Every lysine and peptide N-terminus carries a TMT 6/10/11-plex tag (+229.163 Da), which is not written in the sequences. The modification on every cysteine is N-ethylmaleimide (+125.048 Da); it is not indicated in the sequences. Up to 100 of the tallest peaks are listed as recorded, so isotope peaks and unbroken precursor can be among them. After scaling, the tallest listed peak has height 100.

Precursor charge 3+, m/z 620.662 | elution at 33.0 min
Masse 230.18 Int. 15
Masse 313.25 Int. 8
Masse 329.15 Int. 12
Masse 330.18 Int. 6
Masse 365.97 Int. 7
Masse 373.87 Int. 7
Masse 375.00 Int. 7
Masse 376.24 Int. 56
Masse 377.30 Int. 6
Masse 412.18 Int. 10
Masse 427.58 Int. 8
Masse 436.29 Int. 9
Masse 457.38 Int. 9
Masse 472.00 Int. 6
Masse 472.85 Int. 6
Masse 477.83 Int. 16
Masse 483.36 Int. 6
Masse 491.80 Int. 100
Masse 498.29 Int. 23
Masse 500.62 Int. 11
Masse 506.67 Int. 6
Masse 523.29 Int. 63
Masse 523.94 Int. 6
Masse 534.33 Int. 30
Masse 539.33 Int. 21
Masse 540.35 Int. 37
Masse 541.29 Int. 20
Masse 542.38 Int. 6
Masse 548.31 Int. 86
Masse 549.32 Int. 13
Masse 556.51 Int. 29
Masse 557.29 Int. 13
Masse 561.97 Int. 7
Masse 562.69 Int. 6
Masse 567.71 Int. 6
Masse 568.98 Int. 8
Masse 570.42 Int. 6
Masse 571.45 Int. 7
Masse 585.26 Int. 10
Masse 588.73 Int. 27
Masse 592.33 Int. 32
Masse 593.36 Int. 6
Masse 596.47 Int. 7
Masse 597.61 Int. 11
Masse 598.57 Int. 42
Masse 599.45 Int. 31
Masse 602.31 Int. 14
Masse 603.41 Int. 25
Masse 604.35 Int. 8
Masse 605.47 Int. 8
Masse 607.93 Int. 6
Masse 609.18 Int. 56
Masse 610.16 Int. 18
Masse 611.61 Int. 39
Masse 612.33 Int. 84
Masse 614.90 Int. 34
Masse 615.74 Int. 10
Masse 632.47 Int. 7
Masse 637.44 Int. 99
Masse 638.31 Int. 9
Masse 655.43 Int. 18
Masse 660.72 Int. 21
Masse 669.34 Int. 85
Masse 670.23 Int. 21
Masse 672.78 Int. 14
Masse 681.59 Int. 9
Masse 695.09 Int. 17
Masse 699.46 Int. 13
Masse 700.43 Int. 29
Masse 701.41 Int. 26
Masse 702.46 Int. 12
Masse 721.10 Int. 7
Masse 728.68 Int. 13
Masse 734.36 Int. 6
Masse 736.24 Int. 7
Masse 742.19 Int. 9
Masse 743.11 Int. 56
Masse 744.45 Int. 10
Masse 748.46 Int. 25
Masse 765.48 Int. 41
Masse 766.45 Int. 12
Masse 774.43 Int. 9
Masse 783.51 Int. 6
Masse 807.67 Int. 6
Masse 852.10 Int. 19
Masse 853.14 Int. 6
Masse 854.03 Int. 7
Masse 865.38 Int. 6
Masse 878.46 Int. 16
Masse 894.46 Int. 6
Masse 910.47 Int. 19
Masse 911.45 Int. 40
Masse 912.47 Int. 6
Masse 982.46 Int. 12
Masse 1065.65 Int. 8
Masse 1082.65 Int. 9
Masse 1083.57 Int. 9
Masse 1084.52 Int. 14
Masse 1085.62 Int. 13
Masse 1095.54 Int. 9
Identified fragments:
- y1, 376.24
- y2, 523.29
- y3, 637.44
- y4, 765.48
- y5, 878.46
- b2, 498.29
- b5, 982.46
- b5^2+, 491.80
- b6, 1095.54
- b6^2+, 548.31
- b7^2+, 612.33
- b8^2+, 669.34
- b9^2+, 743.11
- y4-17, 748.46
- b6-18^2+, 539.33
- b7-18^2+, 603.41
- parent-18^3+, 614.90
- y1 13C, 377.30
- y3 13C, 638.31
- y4 13C, 766.45
Possible sequences:
  MHQCQLQNFK | 99%
Chemical formula: C76[13C]8H132N20[15N]2O21S2
Calculated monoisotopic mass: 1858.9588 Da
Intensity explained: 44%
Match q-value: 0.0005
Protein match: A kinase anchor protein 9 (Akap9, E9QQ10)
Organism: Mus musculus
Neutral mass: 1858.964 Da
Residues the ladder does not order: M1-H2, Q3-Q5

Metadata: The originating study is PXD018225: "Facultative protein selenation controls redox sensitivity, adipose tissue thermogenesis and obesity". Source species: Mus musculus. Peptides were produced with trypsin as the protease. How were the spectra acquired? On LTQ Orbitrap Velos, using CID. Fragments were measured at unit resolution, so match them within 0.5 m/z.